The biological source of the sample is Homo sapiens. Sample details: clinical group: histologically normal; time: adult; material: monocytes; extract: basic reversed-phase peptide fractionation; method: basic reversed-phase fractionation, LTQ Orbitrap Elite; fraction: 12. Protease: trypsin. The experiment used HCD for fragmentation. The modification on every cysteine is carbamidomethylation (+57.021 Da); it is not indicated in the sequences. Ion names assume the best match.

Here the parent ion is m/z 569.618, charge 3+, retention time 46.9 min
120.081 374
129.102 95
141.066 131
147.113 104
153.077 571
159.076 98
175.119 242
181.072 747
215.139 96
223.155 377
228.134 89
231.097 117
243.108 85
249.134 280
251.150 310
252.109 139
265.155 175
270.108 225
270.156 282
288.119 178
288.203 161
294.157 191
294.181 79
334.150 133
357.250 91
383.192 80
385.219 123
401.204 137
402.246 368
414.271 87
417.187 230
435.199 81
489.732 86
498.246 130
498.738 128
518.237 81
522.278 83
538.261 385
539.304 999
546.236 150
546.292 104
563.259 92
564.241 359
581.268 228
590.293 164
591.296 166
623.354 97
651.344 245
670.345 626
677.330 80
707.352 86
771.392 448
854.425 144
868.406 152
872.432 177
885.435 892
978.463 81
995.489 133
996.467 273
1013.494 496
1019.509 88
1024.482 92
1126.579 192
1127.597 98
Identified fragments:
y1 +R	175.12
y2 +I	288.20
y3 +N	402.25
y4 +H	539.30
y4++	270.16
y5 +M	670.35
y6 +T	771.39
y7 +N	885.44
y8 +Q	1013.49
y9 +I	1126.58
y12++ +GTE	707.35
b1 +(carb)-H	181.07
b2 +L	294.16
b5 +GTE	581.27
y3-NH3	385.22
y4-NH3	522.28
y7-NH3	868.41
y8-H2O	995.49
y8-NH3	996.47
y8-H2O++	498.25
y8-NH3++	498.74
b5-H2O	563.26
a1	153.08
internal-GT-H2O	141.07
internal-GT	159.08
internal-NI	228.13
internal-TE	231.10
internal-QN	243.11
internal-HN	252.11
internal-GTE-H2O	270.11
internal-GTE	288.12
internal-LGTE	401.20
ID: (carb)-HLGTEIQNTMHNIR
Match confidence: high
PTMs: carbamylation on the N-terminus | Calculated mass: 1705.8318 Da | From protein: TBC1 domain family member 2A (TBC1D2, Q9BYX2) | Location: 210-223 | Species: Homo sapiens | Precursor neutral mass: 1705.832 Da | Stretches of unproven order: G3-E5